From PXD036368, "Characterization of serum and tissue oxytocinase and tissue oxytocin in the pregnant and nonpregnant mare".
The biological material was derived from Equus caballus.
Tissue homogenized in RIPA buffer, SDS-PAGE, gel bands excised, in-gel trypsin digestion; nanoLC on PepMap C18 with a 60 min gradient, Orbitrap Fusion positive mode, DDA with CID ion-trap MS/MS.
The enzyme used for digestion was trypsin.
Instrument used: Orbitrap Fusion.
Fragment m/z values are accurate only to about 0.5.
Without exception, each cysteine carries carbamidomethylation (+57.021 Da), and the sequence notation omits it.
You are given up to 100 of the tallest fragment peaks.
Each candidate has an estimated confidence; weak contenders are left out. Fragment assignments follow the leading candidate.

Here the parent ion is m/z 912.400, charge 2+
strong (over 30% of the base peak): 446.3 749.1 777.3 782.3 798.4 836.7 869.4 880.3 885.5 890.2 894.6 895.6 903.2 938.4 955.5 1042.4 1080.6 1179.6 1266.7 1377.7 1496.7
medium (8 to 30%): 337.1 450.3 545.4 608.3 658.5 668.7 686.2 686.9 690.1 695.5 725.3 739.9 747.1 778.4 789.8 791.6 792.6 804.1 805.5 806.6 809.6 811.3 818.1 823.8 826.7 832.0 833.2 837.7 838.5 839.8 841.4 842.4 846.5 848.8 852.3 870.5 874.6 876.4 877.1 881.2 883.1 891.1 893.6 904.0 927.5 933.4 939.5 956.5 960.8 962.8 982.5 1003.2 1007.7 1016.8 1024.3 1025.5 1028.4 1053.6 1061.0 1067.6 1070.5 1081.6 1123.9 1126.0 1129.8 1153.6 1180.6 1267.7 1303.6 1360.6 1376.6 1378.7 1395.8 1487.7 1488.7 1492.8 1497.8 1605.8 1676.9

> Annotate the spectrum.
869.4 y(9) | 903.2 precursor-H2O 2+ | 955.5 b(8) | 782.3 y(8) | 1042.4 b(9) | 1153.6 y(12) | 1025.5 b(9)-NH3 | 1487.7 b(14) | 982.5 y(10) | 1676.9 y(16) | 956.5 b(8) M+1 | 842.4 b(7) | 870.5 y(9) M+1 | 450.3 y(4) | 695.5 y(7) | 608.3 y(6) | 1488.7 b(14) M+1 | 337.1 y(3) | 927.5 a(8) | 1303.6 b(12)

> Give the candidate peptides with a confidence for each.
FFDNFGNLSSSSAIM(ox)GN
How sure: 99%

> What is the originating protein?
Globin B1 (LOC100068926, F6RF57), residues 42 to 58; the same sequence is also encoded elsewhere (other genes: 3).

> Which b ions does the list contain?
b7, b8, b9, b12 and b14.

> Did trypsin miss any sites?
Zero.